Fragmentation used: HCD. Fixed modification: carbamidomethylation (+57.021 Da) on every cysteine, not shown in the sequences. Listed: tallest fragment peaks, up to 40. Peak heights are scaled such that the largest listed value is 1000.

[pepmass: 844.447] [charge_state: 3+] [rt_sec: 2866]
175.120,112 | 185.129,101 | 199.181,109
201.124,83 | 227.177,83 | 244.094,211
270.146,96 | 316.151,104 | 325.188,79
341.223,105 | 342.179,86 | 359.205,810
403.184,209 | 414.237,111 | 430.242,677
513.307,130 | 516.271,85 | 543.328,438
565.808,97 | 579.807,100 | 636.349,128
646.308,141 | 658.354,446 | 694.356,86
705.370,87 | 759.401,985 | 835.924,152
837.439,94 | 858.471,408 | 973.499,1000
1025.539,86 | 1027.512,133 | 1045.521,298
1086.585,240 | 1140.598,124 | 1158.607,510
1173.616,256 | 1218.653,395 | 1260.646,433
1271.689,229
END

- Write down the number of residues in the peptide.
  Residues: 25.

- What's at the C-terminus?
  R, arginine.

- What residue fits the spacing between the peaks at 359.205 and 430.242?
  The separation is 71.037, consistent with alanine (A) at residue mass 71.037.

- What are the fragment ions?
  175.120 -> y1, 185.129 -> b2, 199.181 -> internal II-CO, 201.124 -> internal SI, 227.177 -> internal II, 316.151 -> internal DSI, 325.188 -> b4-H2O, 342.179 -> y3-NH3, 359.205 -> y3, 403.184 -> internal SSLD, 414.237 -> b5, 430.242 -> y4, 513.307 -> b6, 543.328 -> y5, 579.807 -> b12^2, 636.349 -> b13^2, 658.354 -> y6, 759.401 -> y7, 837.439 -> b17^2, 858.471 -> y8, 973.499 -> y9, 1027.512 -> b11-H2O, 1045.521 -> b11, 1086.585 -> y10, 1140.598 -> b12-H2O, 1158.607 -> b12, 1173.616 -> y11, 1260.646 -> y12, 1271.689 -> b13

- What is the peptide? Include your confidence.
  1. LASAAVSKDDSIISSLDVTDIAPSR (confidence 99%)